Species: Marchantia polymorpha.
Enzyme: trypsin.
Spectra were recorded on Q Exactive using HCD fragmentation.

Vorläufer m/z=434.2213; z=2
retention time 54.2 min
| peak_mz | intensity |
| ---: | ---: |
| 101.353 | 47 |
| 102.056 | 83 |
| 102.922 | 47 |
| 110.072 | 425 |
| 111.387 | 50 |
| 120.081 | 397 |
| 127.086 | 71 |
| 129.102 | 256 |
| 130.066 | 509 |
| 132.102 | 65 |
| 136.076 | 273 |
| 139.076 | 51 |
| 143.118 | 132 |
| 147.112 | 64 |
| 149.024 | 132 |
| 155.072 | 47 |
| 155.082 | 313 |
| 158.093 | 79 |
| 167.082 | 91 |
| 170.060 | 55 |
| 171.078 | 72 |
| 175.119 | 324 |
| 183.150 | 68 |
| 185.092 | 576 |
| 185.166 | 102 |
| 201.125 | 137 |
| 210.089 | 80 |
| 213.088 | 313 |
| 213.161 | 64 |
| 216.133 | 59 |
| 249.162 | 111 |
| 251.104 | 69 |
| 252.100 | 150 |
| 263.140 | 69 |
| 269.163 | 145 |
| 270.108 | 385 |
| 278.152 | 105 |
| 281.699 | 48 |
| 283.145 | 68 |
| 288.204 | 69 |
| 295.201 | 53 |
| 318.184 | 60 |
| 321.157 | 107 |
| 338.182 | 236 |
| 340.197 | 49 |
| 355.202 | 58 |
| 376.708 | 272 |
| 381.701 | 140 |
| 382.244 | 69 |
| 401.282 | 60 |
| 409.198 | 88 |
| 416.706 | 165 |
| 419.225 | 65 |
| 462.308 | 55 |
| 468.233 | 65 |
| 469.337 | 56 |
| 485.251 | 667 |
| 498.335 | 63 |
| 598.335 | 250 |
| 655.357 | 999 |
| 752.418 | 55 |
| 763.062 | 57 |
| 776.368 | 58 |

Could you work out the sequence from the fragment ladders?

With m/z 434.2213 and charge 2+, the precursor has a neutral mass of 866.428 Da.

The y series is read from the C-terminus and starts from water plus a proton (19.018):
y1 175.119: +156.101 = R
y2 338.182: +163.063 = Y
y3 485.251: +147.069 = F
y4 598.335: +113.084 = L/I
y5 655.357: +57.022 = G
The gap from the last y ion to the whole peptide (MH+) is 212.08, which corresponds to perhaps D + P (order unknown)

b series, N-terminal residue first, counted from a proton (1.007):
b2 213.088: +212.081 = perhaps D + P (order unknown)
b3 270.108: +57.020 = G

Sequence with mass gaps: [gap 212.081]GLFYR. L is written for L/I.

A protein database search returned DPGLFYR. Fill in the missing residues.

212.081 Da is DP, whose residues add up to 212.080.
Its calculated mass is 866.429 Da, and the precursor gives 866.428.

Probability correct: 99%
Annotation: 655.357 [y5], 485.251 [y3], 185.092 [a2], 120.081 [imm(F)], 270.108 [b3], 175.119 [y1], 155.082 [int PG], 213.088 [b2], 136.076 [imm(Y)], 376.708 [y6^2], 598.335 [y4], 338.182 [y2], 252.100 [b3-H2O], 321.157 [y2-NH3], 158.093 [y1-NH3], 127.086 [int PG-CO], 318.184 [int GLF]